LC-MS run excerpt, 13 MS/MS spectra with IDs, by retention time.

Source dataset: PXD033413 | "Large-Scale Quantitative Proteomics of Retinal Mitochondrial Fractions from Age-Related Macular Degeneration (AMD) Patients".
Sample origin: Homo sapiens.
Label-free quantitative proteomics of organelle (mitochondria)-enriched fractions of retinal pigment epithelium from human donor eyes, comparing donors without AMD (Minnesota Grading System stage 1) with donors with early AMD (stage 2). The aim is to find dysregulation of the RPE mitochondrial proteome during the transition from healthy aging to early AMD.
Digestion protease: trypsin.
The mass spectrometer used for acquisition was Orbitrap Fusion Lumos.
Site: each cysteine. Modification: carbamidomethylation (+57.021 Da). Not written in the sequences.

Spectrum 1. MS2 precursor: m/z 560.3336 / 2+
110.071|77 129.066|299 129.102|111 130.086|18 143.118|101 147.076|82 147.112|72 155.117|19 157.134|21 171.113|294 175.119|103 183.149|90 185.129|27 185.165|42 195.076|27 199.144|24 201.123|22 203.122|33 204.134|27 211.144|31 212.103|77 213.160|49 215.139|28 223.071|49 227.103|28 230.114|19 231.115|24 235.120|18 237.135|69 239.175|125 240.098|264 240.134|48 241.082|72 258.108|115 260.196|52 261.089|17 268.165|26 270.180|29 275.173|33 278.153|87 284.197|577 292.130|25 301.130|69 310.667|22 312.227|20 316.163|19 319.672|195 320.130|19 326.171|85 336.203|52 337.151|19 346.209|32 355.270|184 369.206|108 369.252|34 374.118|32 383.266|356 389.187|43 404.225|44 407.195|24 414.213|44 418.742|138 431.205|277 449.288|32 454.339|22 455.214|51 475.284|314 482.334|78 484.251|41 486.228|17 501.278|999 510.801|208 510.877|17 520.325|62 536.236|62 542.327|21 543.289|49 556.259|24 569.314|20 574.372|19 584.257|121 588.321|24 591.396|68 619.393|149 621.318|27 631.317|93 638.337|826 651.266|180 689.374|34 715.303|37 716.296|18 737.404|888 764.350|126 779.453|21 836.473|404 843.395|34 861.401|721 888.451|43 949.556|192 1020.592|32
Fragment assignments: 175.12 y1 +R; 404.23 y4 +GTA; 501.28 y5 +P; 638.34 y6 +H; 319.67 y6²⁺; 737.40 y7 +V; 369.21 y7²⁺; 836.47 y8 +V; 418.74 y8²⁺; 949.56 y9 +L; 475.28 y9²⁺; 1020.59 y10 +A; 510.80 y10²⁺; 171.11 b2 +VA; 284.20 b3 +L; 383.27 b4 +V; 482.33 b5 +V; 619.39 b6 +H; 484.25 y5-NH3; 310.67 y6-H2O²⁺; 143.12 a2; 355.27 a4; 454.34 a5; 591.40 a6; 157.13 AL-CO internal; 185.13 AL internal; 185.17 LV-CO internal; 199.14 VV internal; 212.10 GTA-H2O internal; 213.16 LV internal; 230.11 GTA internal; 235.12 HP internal; 237.14 VH internal; 312.23 LVV internal; 336.20 VVH internal; 449.29 LVVH internal; 110.07 immonium H
Putative peptide: VALVVHPGTAR
Match probability: 0.99
Further peaks fit a co-eluting peptide: EQPLDEEMK, 2+, precursor 559.75. Ions: 147.11 y1; 258.11 b2; 278.15 y2; 407.20 y3; 536.24 y4; 651.27 y5; 764.35 y6; 861.40 y7

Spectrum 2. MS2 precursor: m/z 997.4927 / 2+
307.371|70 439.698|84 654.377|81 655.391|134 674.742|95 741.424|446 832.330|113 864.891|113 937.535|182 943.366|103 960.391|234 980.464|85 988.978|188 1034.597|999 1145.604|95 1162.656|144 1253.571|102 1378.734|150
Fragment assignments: 741.42 y7; 1034.60 y10 +PPV; 1162.66 y11 +Q; 1378.73 y13 +SE; 832.33 b7; 960.39 b8 +Q; 1253.57 b11 +PPV; 943.37 b8-NH3; 988.98 precursor-NH3²⁺
Putative peptide: KDNEESEQPPVPGTPTLR
Match probability: 0.90

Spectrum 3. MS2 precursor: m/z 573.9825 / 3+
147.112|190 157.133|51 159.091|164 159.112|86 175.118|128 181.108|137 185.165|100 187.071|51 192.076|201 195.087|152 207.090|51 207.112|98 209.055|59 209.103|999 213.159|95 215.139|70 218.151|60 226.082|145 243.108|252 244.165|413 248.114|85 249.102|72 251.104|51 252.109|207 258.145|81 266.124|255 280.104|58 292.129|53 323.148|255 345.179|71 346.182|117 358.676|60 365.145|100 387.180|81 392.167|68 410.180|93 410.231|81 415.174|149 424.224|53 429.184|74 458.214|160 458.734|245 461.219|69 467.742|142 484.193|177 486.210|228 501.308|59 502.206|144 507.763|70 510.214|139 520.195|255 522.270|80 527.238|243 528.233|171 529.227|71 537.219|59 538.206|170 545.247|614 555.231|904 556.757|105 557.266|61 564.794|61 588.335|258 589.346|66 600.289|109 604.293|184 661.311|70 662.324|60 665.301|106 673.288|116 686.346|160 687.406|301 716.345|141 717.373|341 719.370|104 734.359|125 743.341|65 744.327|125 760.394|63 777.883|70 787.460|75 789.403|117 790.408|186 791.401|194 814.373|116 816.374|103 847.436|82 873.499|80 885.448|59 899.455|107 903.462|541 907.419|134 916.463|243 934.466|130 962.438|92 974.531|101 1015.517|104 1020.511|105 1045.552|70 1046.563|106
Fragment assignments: 147.11 y1 +K; 244.17 y2 +P; 501.31 y5 +SAV; 588.34 y6 +S; 687.41 y7 +V; 873.50 y9 +SV; 734.36 b7; 847.44 b8 +L; 424.22 b8²⁺; 934.47 b9 +S; 467.74 b9²⁺; 716.35 b7-H2O; 358.68 b7-H2O²⁺; 916.46 b9-H2O; 458.73 b9-H2O²⁺; 1015.52 b10-H2O
Putative peptide: LSHHTSALSVVSSAVPK
Match probability: 0.99

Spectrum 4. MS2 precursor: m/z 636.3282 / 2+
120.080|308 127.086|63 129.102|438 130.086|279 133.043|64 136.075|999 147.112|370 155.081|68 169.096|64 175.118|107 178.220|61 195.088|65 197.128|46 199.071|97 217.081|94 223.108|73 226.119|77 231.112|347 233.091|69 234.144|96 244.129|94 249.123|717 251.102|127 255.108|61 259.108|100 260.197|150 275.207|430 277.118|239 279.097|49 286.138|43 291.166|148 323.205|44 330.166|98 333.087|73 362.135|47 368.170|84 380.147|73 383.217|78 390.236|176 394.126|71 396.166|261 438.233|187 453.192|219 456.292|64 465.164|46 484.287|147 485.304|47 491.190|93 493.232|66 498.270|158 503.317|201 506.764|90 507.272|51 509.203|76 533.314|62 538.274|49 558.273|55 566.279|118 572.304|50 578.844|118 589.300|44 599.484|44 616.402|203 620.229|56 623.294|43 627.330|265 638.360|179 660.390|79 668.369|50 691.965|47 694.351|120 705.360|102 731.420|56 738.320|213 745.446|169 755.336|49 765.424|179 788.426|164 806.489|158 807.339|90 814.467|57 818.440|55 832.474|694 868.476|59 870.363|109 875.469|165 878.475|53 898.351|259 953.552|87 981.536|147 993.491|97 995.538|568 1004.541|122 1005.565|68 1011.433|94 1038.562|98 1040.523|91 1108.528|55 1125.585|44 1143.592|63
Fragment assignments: 147.11 y1 +K; 275.21 y2 +K; 390.24 y3 +D; 503.32 y4 +L; 616.40 y5 +I; 745.45 y6 +E; 832.47 y7 +S; 995.54 y8 +Y; 498.27 y8²⁺; 277.12 b2 +EF; 129.10 y1-H2O; 130.09 y1-NH3; 485.30 y4-H2O; 814.47 y7-H2O; 1125.59 y9-NH3; 259.11 b2-H2O; 509.20 b4-H2O; 1108.53 b9-NH3; 249.12 a2; 627.33 precursor-H2O²⁺; 199.07 SE-H2O internal; 217.08 SE internal; 223.11 YS-CO internal; 233.09 YS-H2O internal; 244.13 DK internal; 251.10 YS internal; 330.17 SEI internal; 362.14 YSE-H2O internal; 380.15 YSE internal; 493.23 YSEI internal; 120.08 immonium F; 136.08 immonium Y
Putative peptide: EFYSEILDKK
Match probability: 0.99
Further peaks fit a co-eluting peptide: YDDAIQLYDR, 2+, precursor 636.30. Ions: 175.12 y1; 279.10 b2; 394.13 b3; 465.16 b4; 694.35 y5; 878.48 y7; 993.49 y8

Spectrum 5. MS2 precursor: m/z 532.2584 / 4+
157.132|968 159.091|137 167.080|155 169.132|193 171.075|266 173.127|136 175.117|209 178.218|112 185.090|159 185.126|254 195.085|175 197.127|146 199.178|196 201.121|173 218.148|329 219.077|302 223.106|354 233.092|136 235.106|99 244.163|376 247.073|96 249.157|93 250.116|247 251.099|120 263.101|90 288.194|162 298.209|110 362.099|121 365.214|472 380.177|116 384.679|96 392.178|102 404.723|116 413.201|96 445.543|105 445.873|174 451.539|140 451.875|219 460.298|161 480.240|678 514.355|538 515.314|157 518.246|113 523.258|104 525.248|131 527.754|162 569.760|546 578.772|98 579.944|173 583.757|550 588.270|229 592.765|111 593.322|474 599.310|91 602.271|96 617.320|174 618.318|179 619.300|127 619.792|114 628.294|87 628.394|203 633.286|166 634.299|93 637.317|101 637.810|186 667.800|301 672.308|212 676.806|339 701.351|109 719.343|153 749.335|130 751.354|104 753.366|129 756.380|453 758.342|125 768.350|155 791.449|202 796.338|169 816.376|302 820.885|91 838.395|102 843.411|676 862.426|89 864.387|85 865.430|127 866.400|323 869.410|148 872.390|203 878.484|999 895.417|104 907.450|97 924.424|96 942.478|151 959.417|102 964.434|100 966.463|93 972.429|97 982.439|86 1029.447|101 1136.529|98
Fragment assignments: 218.15 y2 +AK; 365.21 y3 +F; 480.24 y4 +D; 593.32 y5 +L; 756.38 y6 +Y; 843.41 y7 +S; 942.48 y8 +V; 637.32 y11²⁺ +HGH; 820.89 y14²⁺ +GFY; 869.41 y15²⁺ +P; 579.94 y15³⁺; 592.77 b10²⁺; 201.12 y2-NH3; 413.20 y7-H2O²⁺; 235.11 b4-NH3²⁺; 525.25 b5-H2O; 672.31 b6-H2O; 972.43 b8-H2O; 1029.45 b9-H2O; 583.76 b10-H2O²⁺; 633.29 b11-H2O²⁺; 676.81 b12-H2O²⁺; 758.34 b13-H2O²⁺; 872.39 b15-H2O²⁺; 233.09 a2; 527.75 precursor-H2O⁴⁺; 392.18 YLD internal
Putative peptide: EMKPGFYHGHVSYLDFAK
Match probability: 0.99

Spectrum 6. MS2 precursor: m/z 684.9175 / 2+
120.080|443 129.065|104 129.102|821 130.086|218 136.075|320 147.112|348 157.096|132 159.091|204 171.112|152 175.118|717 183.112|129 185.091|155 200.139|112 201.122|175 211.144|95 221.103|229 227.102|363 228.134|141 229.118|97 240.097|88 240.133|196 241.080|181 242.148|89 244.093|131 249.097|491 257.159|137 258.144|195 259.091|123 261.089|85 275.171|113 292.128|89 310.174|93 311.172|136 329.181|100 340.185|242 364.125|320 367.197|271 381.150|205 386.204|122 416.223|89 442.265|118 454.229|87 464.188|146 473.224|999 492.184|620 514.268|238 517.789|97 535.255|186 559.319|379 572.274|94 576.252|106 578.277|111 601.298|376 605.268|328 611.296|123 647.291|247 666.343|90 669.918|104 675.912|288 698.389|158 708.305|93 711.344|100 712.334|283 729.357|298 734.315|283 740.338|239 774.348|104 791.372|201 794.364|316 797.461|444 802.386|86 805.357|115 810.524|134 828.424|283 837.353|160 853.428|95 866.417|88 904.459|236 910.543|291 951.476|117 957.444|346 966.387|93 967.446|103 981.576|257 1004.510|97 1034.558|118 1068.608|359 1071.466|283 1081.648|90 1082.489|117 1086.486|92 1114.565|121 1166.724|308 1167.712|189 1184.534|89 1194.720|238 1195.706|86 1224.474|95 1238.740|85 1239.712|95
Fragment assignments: 175.12 y1 +R; 559.32 y5; 171.11 b2 +LG; 442.27 b5 +LSA; 810.52 b8 +IVR; 1081.65 b11 +PSS; 1194.72 b12 +I; 698.39 y6-NH3; 797.46 y7-NH3; 910.54 y8-NH3; 981.58 y9-NH3; 1068.61 y10-NH3; 1238.74 y12-NH3; 1166.72 a12; 675.91 precursor-H2O²⁺
Putative peptide: LGLSAIVRPSSIR
Match probability: 0.90

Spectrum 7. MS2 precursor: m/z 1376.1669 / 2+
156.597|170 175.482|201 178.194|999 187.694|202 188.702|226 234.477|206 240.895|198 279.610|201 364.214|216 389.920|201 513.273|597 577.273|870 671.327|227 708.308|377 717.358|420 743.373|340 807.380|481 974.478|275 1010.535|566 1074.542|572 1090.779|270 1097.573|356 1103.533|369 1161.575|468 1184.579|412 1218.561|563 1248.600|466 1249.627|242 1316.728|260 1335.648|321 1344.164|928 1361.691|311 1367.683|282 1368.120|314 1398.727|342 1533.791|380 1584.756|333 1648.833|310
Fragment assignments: 577.27 y5; 708.31 y6 +M; 807.38 y7 +V; 1074.54 y10 +PAV; 1161.58 y11 +S; 1248.60 y12 +S; 1361.69 y13 +L; 1533.79 y15 +AT; 1648.83 y16 +D; 717.36 b6; 974.48 b8 +KE; 1103.53 b9 +E; 1218.56 b10 +D; 1097.57 y11-CH4SO; 513.27 b5-H2O; 743.37 b13-H2O²⁺; 1344.16 precursor-CH4SO²⁺
Putative peptide: TITSQWKEEDATLSSPAVVMPTM[+15.9949]GR
Match probability: 0.90

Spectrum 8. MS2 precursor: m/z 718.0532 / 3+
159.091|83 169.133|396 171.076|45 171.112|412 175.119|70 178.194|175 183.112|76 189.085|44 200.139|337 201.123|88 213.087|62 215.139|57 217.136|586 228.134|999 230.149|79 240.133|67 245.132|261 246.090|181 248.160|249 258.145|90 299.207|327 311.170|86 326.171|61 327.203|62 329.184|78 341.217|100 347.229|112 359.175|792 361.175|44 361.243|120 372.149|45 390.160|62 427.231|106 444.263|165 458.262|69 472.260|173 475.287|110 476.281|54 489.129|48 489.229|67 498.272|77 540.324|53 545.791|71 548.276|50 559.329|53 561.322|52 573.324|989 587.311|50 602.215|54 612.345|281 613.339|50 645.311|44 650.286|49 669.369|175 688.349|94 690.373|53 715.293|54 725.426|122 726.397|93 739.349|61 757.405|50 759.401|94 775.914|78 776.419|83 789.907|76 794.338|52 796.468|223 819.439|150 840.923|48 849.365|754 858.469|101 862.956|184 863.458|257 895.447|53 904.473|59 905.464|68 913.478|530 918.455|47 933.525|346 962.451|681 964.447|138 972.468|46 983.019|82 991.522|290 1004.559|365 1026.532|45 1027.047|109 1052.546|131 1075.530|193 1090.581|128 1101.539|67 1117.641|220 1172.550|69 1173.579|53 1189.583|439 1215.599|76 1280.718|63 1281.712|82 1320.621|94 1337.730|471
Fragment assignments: 175.12 y1 +R; 472.26 y8²⁺; 1090.58 y9 +F; 545.79 y9²⁺; 991.52 y18²⁺; 1027.05 y19²⁺ +A; 171.11 b2 +VA; 341.22 b4 +AV; 983.02 y18-NH3²⁺
Putative peptide: VAAVNVHGTRGFTAPSKHFR
Match probability: 0.90

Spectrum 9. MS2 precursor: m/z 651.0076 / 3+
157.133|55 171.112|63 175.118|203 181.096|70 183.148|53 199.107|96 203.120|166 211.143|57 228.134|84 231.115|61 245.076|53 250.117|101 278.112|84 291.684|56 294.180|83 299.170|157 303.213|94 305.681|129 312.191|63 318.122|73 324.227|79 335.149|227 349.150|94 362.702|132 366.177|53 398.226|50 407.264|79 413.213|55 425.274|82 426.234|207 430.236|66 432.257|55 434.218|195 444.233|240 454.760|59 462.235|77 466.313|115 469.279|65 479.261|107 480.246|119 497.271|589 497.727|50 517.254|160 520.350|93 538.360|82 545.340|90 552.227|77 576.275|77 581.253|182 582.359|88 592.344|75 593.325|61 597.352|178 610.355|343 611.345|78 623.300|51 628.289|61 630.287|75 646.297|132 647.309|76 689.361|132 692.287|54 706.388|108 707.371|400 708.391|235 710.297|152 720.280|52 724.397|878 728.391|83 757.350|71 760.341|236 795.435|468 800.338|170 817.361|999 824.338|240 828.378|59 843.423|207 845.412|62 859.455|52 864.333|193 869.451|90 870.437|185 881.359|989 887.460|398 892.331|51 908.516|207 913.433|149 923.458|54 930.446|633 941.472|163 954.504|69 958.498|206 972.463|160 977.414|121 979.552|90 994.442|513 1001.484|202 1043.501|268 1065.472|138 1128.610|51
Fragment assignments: 175.12 y1 +R; 303.21 y2 +K; 432.26 y3 +E; 545.34 y4 +L; 708.39 y5 +Y; 795.44 y6 +S; 398.23 y6²⁺; 908.52 y7 +L; 454.76 y7²⁺; 979.55 y8 +A; 466.31 b4; 597.35 b5 +M; 728.39 b6 +M; 843.42 b7 +D; 972.46 b8 +E; 1043.50 b9 +A; 413.21 b7-H2O²⁺
Putative peptide: RLPVMMDEALSYLEKR
Match probability: 0.99

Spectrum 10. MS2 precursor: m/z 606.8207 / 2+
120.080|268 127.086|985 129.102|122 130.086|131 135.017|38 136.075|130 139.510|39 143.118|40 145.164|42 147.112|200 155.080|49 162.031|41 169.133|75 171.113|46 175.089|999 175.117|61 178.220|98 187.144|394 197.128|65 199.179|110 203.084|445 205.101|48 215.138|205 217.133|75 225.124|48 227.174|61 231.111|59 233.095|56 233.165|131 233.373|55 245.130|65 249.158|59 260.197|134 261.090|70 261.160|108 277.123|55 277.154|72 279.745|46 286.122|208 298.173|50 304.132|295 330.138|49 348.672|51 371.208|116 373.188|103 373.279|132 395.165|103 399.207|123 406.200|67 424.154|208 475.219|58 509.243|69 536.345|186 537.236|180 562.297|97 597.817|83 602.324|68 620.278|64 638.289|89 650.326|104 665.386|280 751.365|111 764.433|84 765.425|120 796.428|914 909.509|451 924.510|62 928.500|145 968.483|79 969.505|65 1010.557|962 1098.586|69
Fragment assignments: 147.11 y1 +K; 260.20 y2 +I; 373.28 y3 +L; 536.35 y4 +Y; 665.39 y5 +E; 796.43 y6 +M; 909.51 y7 +L; 1010.56 y8 +T; 203.08 b2 +AM; 304.13 b3 +T; 129.10 y1-H2O; 130.09 y1-NH3; 562.30 y9-H2O²⁺; 286.12 b3-H2O; 399.21 b4-H2O; 175.09 a2; 597.82 precursor-H2O²⁺; 187.14 TL-CO internal; 197.13 TL-H2O internal; 199.18 LI-CO internal; 205.10 MT-CO internal; 215.14 TL internal; 227.17 LI internal; 233.10 MT internal; 245.13 LM internal; 249.16 YL-CO internal; 261.09 ME internal; 277.15 YL internal; 406.20 EYL internal; 424.15 MEY internal; 475.22 TLME internal; 537.24 LMEY internal; 136.08 immonium Y
Putative peptide: AMTLMEYLIK
Match probability: 0.99

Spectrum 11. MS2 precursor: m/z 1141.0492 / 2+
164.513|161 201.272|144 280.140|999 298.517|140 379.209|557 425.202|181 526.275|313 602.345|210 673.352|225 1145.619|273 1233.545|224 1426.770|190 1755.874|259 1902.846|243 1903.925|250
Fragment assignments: 602.35 y5; 1145.62 y10; 280.14 b3 +AAH; 379.21 b4 +V; 526.28 b5 +F; 673.35 b6 +F; 1233.55 b11
Putative peptide: AAHVFFTDSCPDALFNELVK
Match probability: 0.90

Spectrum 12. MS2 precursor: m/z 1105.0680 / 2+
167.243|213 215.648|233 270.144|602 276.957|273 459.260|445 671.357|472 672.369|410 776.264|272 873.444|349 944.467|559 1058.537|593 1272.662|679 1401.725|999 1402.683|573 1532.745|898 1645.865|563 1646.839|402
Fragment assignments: 671.36 y5; 873.44 y7 +TT; 1058.54 y9 +NA; 1272.66 y11 +TL; 1401.73 y12 +E; 1532.75 y13 +M; 1645.87 y14 +L; 270.14 b3-H2O
Putative peptide: SSLYLLMETLNATTPHYVR
Match probability: 0.90

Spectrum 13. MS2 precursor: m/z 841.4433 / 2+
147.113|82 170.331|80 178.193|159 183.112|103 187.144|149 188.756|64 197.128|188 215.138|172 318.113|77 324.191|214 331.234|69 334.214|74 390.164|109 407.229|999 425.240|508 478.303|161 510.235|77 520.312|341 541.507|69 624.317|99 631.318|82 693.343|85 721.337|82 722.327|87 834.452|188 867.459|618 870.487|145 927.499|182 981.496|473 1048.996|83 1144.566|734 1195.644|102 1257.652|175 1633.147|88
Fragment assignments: 147.11 y1 +K; 331.23 y3 +AL; 478.30 y4 +F; 867.46 y7 +PYE; 981.50 y8 +N; 1144.57 y9 +Y; 1257.65 y10 +L; 324.19 b3 +[-17.0265]-QVL; 425.24 b4 +T; 407.23 b4-H2O; 520.31 b5-H2O; 183.11 a2; 187.14 LT-CO internal; 197.13 LT-H2O internal; 215.14 LT internal; 390.16 PYE internal
Putative peptide: [-17.0265]-QVLTLYNPYEFALK
Match probability: 0.99